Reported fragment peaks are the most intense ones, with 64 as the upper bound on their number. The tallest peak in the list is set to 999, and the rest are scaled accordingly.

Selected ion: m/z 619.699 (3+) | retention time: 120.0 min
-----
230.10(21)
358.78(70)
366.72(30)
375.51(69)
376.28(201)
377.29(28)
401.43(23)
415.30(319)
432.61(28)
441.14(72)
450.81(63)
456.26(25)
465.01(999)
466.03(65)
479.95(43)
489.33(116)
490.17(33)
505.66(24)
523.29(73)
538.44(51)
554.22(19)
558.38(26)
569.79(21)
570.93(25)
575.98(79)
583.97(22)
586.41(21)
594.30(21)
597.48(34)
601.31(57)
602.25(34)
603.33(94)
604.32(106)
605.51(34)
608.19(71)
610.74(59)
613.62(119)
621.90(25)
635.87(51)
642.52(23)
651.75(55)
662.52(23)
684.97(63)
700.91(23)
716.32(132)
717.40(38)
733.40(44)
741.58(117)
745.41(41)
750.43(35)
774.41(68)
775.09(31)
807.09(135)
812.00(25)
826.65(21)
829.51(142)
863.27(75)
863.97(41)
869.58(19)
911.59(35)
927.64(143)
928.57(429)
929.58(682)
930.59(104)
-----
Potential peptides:
1. [TMT6plex]-LEPM[Oxidation]IVPDLDLK[TMT6plex] (99%)
Modifications: a TMT 6/10/11-plex tag on the N-terminus, oxidation on M4 and a TMT 6/10/11-plex tag on K12 | Share of listed intensity explained: 62% | Protein match: SEC23-interacting protein (SEC23IP, Q9Y6Y8) | Residues: 831-842 | Organism: Homo sapiens | Observed mass: 1856.075 Da | Residues whose order the peaks leave open: L1-M4, P7-L9
Peak assignments: b6++ = 465.01 | y6+ = 929.58 | b6+ = 928.57 | b5++ = 415.30 | y1+ = 376.28 | b5+ = 829.51 | b4+ = 716.32 | parent-H2O+++ = 613.62 | b11++ = 741.58 | y2+ = 489.33 | y3+ = 604.32 | y6+ isotope = 930.59 | y3+ isotope = 605.51 | y2+ isotope = 490.17 | y1+ isotope = 377.29 | y3-H2O+ = 586.41

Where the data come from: The sample was obtained from Homo sapiens. Conditions of this sample: fraction: 5. Peptides were produced with trypsin as the protease. Fragment spectra were generated by CID and measured on Orbitrap Fusion Lumos. MS2 resolution: low (0.5 m/z tolerance).